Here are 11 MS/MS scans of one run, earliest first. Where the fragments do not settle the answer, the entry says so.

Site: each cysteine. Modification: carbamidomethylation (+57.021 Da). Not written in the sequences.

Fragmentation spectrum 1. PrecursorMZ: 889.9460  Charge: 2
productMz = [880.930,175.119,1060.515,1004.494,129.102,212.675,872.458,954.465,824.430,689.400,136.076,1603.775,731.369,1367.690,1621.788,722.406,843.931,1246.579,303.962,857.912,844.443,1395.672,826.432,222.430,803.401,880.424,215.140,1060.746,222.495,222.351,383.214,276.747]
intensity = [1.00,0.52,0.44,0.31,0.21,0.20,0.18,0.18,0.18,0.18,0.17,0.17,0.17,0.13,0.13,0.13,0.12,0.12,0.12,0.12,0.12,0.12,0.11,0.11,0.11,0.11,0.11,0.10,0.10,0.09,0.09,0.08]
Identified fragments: 175.12 = y1 +R, 383.21 = y3 +HA, 954.47 = y9, 1246.58 = y11 +YE, 1621.79 = y14 +LVY, 824.43 = b6, 1395.67 = b12, 1603.78 = b14 +HA, 880.42 = parent-H2O²⁺, 880.93 = parent-NH3²⁺, 136.08 = Y immonium
Top candidate: RLVYYEGGPVCTHAR picked at isotope +1 (prob. 0.80)
Measured neutral mass: 1777.877 Da (M+1 peak)

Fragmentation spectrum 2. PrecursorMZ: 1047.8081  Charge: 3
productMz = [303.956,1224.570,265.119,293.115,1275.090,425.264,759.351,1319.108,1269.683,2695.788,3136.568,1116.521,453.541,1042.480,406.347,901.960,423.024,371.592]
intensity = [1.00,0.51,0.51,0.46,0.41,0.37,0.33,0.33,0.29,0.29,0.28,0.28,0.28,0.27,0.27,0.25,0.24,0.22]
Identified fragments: 425.26 = y3 +LHR, 1116.52 = y18²⁺, 1224.57 = y20²⁺ +SE, 1275.09 = y21²⁺ +T, 293.12 = b2 +EY, 265.12 = a2
Top candidate: EYVNSTSEESHDEDEIRPVQQQ[Deamidated]DLHR (prob. 0.20); alternatively EYVNSTSEESHDEDEIRPVQQ[Deamidated]QDLHR (prob. 0.20); alternatively EYVNSTSEESHDEDEIRPVQ[Deamidated]QQDLHR (prob. 0.15)
Too few site-determining ions to place the modification firmly.
Measured neutral mass: 3140.402 Da

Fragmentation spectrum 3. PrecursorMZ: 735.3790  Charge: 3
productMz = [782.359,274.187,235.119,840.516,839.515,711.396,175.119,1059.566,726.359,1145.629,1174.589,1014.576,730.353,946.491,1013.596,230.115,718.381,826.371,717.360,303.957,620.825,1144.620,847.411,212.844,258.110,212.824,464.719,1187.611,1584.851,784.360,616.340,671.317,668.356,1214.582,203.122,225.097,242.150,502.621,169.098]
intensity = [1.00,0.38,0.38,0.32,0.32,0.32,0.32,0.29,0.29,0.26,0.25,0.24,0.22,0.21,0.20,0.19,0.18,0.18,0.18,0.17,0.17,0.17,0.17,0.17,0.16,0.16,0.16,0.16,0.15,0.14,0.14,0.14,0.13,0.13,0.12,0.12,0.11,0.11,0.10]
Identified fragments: 175.12 = y1 +R, 718.38 = y7, 847.41 = y8 +E, 946.49 = y9 +V, 1059.57 = y10 +L, 711.40 = y13²⁺ +PHK, 782.36 = b6, 620.83 = b10-NH3²⁺
Top candidate: EIMRHDPHKLVEGCLVGGR picked at isotope +1 (prob. 0.90)
Modified residues: only the fixed ones; Measured neutral mass: 2203.115 Da (M+1 peak)

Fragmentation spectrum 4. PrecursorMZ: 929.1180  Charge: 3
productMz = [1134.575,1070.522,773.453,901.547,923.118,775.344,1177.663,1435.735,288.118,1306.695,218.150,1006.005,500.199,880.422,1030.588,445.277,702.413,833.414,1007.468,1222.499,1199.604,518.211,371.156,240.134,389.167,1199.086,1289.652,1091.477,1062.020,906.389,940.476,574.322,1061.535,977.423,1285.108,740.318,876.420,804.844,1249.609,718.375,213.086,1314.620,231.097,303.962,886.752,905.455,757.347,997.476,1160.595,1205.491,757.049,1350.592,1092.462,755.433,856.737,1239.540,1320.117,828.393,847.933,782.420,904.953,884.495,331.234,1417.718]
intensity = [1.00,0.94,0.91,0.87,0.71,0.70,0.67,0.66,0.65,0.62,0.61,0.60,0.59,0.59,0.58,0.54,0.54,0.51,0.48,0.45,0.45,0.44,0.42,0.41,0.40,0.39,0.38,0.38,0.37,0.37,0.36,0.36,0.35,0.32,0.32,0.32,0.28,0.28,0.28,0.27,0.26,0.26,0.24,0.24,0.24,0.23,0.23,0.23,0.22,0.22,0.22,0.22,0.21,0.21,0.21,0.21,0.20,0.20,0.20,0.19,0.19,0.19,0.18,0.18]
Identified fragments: 218.15 = y2 +AK, 1289.65 = y11, 906.39 = y15²⁺, 1070.52 = y18²⁺ +SKL, 1134.58 = y19²⁺ +K, 1199.09 = y20²⁺ +E, 1249.61 = y21²⁺ +T, 833.41 = y21³⁺, 775.34 = y13-H2O²⁺, 1062.02 = y18-NH3²⁺, 1199.60 = b11-NH3, 1314.62 = b12-NH3
Top candidate: TALTEKSKLDEDYLYMAYADIMAK picked at isotope +2 (prob. 0.30)
Measured neutral mass: 2784.332 Da (M+2 peak)

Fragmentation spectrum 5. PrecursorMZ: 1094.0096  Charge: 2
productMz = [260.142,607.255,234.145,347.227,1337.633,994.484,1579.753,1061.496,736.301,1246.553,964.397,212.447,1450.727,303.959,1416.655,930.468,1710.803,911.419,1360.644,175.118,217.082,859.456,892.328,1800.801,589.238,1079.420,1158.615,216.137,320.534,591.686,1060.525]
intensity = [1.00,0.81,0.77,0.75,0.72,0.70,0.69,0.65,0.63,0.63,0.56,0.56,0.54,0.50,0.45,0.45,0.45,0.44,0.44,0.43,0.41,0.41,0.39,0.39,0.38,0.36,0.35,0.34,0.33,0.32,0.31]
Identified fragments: 234.15 = y2 +SK, 347.23 = y3 +I, 994.48 = y9, 1337.63 = y12 +DDL, 1450.73 = y13 +I, 1579.75 = y14 +E, 1710.80 = y15 +M, 217.08 = b2 +SE, 607.26 = b5 +MKM, 736.30 = b6 +E, 964.40 = b8 +ID, 1079.42 = b9 +D, 216.14 = y2-H2O, 859.46 = y8-CH4SO, 911.42 = y16-NH3²⁺, 589.24 = b5-H2O, 1246.55 = b11-NH3, 260.14 = MK internal
Top candidate: SEMKMEIDDLASNM[Oxidation]EVISK picked at isotope +1 (prob. 0.99)
Modified residues: oxidation on M14; Measured neutral mass: 2186.005 Da (M+1 peak)

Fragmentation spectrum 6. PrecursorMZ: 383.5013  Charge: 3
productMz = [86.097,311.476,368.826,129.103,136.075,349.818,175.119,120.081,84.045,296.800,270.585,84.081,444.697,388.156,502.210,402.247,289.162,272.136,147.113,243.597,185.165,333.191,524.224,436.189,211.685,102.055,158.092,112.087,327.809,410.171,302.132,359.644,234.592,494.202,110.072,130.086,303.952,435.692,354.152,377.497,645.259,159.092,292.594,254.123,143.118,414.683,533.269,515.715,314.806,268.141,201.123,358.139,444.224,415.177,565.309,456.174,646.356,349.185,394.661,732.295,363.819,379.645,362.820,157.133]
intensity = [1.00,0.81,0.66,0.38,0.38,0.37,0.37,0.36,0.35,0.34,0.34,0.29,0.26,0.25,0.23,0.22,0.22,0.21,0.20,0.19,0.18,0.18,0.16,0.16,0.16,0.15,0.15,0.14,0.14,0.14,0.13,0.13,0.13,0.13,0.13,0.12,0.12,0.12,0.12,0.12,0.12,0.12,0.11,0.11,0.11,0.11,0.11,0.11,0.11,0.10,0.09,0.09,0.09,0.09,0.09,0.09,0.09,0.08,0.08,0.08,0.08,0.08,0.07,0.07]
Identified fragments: 175.12 = y1 +R, 289.16 = y2 +N, 402.25 = y3 +L, 565.31 = y4 +Y, 359.64 = y5²⁺ +D[Cation:Ca], 410.17 = y6²⁺ +T, 311.48 = y7³⁺ +L, 524.22 = y8²⁺ +D, 349.82 = y8³⁺, 158.09 = y1-NH3, 272.14 = y2-NH3, 515.72 = y8-NH3²⁺, 377.50 = parent-H2O³⁺, 86.10 = L/I immonium, 112.09 = R-NH3 immonium, 136.08 = Y immonium
Top candidate: TDLTDYLNR with a calcium ion in place of two protons (+37.947 Da) (unlocalised) (prob. 0.90)
Measured neutral mass: 1147.482 Da

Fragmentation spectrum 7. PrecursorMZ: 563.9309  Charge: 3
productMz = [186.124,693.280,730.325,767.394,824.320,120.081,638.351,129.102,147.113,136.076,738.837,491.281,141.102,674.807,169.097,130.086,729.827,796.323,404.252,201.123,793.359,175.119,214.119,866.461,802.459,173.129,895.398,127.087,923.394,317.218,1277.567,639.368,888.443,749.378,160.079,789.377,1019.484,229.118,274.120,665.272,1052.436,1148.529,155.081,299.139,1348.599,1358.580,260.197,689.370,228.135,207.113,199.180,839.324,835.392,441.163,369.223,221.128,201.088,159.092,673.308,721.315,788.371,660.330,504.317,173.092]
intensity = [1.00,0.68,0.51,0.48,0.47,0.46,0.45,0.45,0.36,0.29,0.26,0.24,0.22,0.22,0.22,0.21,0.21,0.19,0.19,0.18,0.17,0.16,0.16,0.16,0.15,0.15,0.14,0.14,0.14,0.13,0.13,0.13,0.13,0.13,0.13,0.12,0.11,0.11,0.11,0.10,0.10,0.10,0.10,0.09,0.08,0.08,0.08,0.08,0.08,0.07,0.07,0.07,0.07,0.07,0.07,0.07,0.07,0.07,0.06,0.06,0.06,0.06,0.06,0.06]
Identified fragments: 147.11 = y1 +K, 260.20 = y2 +L, 317.22 = y3 +G, 404.25 = y4 +S, 491.28 = y5 +S, 638.35 = y6 +F, 767.39 = y7 +E, 866.46 = y8 +V, 1148.53 = y10 +E[Cation:Na]M, 1277.57 = y11 +E, 1348.60 = y12 +A, 674.81 = y12²⁺, 738.84 = y13²⁺ +Q, 788.37 = y14²⁺ +V, 214.12 = b2 +NV, 693.28 = b6, 824.32 = b7 +M, 923.39 = b8 +V, 1052.44 = b9 +E, 129.10 = y1-H2O, 130.09 = y1-NH3, 749.38 = y7-H2O, 729.83 = y13-H2O²⁺, 730.33 = y13-NH3²⁺, 186.12 = a2, 796.32 = a7, 895.40 = a8, 173.09 = AE-CO internal, 201.09 = AE internal, 201.12 = VE-CO internal, 228.14 = VQ internal, 229.12 = VE internal, 120.08 = F immonium
Top candidate: NVQAEEMVEFSSGLK and a sodium ion in place of a proton (+21.982 Da), position not fixed by the fragments (prob. 0.90)
Measured neutral mass: 1688.771 Da

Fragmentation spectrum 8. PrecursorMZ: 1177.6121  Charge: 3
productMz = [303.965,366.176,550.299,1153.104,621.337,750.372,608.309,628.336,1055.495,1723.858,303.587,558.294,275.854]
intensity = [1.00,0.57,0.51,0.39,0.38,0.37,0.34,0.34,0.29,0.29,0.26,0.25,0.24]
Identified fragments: 608.31 = y5, 1153.10 = y20²⁺, 366.18 = b3 +VHE, 550.30 = b5 +LA, 621.34 = b6 +A, 750.37 = b7 +E
Top candidate: VHELAAEFISKPQNLEILEGEKAEFVCTISK picked at isotope +1 (prob. 0.60)
Measured neutral mass: 3529.814 Da (M+1 peak)

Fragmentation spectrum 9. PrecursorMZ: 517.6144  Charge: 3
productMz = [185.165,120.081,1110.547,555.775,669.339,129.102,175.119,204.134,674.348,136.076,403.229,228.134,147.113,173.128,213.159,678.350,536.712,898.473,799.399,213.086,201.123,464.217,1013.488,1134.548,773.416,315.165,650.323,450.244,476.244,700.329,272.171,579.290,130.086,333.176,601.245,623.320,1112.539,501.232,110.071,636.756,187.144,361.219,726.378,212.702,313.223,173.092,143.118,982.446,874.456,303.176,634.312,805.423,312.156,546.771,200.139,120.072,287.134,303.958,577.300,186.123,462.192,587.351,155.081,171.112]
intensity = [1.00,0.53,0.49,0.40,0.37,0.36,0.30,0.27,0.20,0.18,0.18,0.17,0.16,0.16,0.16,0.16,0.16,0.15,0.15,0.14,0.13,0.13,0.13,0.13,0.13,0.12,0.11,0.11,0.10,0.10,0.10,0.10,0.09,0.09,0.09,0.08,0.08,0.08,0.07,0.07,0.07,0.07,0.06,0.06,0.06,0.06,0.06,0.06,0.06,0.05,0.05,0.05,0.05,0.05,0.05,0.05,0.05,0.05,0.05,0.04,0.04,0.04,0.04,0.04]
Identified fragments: 175.12 = y1 +R, 898.47 = y7, 1013.49 = y8 +D, 1110.55 = y9 +P, 555.78 = y9²⁺, 228.13 = b2 +QV, 546.77 = y9-H2O²⁺, 200.14 = a2, 110.07 = H immonium, 120.08 = F immonium
Top candidate: QVVLPDHFPERGR picked at isotope +1 (prob. 0.70)
Measured neutral mass: 1549.821 Da (M+1 peak)

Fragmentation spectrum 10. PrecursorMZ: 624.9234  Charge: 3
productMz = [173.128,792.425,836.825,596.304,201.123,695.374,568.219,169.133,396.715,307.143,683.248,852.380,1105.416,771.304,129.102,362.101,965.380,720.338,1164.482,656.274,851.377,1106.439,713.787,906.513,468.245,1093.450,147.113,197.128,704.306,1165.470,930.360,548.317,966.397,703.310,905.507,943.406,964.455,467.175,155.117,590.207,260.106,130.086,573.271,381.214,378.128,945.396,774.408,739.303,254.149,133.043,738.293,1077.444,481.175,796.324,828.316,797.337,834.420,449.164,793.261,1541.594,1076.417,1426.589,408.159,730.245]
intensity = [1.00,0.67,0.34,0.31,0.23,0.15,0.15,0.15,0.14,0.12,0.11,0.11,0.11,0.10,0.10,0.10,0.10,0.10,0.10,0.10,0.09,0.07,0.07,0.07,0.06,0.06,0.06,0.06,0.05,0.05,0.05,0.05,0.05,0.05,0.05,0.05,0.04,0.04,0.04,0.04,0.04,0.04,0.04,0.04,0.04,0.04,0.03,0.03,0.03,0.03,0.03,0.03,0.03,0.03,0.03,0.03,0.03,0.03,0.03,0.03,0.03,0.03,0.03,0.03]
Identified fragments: no assignments
Top candidate: not identified
Measured neutral mass: 1871.748 Da

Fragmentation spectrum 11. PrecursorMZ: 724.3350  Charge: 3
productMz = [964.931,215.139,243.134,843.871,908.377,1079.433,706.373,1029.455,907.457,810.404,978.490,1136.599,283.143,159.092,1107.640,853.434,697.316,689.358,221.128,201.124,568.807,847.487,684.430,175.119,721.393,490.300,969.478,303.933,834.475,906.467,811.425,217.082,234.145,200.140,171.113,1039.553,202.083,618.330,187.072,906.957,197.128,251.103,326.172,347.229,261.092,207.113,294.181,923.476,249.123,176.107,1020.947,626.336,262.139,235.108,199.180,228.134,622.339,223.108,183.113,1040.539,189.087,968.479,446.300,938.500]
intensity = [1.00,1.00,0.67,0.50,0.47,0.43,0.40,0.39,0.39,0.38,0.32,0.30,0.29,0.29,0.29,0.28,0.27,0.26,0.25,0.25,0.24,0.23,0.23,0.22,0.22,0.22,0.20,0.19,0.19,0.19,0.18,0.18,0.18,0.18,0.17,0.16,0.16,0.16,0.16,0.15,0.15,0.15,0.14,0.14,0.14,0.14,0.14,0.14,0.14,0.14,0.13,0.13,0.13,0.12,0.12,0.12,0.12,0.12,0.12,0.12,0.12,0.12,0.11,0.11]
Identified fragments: 175.12 = y1 +R, 490.30 = y4 +TLT, 706.37 = y6 +SE, 853.43 = y7 +F, 968.48 = y8 +D, 843.87 = y14²⁺, 908.38 = y15²⁺ +E, 964.93 = y16²⁺ +I, 1029.46 = y17²⁺ +E, 243.13 = b2 +IE, 689.36 = y6-NH3, 1020.95 = y17-NH3²⁺, 215.14 = a2
Top candidate: IEIESFFEGEDFSETLTR with a sodium ion in place of a proton (+21.982 Da); the site is not settled (prob. 0.90)
Measured neutral mass: 2169.983 Da

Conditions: This one is from Mus musculus. The study examines brain proteome changes in a creatine transporter (Slc6a8) knockout mouse model of creatine transporter deficiency and the effect of intranasal dodecyl creatine ester treatment. Label-free proteomics was done on cortex, hippocampus, cerebellum, brain stem and muscle from wild-type, vehicle-treated knockout and treated knockout mice (8 per group). This run set holds vehicle-treated knockout and wild-type mice. The protease here was trypsin. The peptide ions were fragmented by HCD; the mass spectrometer was Q Exactive HF.